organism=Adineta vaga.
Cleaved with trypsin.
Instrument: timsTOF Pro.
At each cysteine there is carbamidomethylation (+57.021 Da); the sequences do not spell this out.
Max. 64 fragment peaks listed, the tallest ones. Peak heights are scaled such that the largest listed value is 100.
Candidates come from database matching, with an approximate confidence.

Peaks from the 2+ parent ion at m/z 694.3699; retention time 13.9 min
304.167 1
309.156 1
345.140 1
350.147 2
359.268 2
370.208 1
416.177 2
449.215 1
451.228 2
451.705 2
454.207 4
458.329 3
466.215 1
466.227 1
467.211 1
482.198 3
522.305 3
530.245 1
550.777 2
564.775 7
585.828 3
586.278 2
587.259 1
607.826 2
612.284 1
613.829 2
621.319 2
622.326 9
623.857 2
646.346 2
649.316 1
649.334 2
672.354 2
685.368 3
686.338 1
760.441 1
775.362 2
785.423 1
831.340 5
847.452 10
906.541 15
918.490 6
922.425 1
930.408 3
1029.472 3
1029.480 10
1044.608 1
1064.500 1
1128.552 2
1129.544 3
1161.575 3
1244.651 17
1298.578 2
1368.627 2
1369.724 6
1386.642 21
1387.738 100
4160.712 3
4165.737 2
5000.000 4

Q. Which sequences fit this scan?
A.
1. TNEHPDHVVVIK (high, 99%)

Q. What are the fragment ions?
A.
ion	m/z
b3	345.140
y3	359.268
b7²⁺	416.177
a4	454.207
y4	458.329
b4	482.198
y9²⁺	522.305
b10²⁺	564.775
b11²⁺	621.319
p-H2O²⁺	685.368
b7	831.340
y8	906.541
b8	930.408
b9	1029.472
b10	1128.552
p	1387.738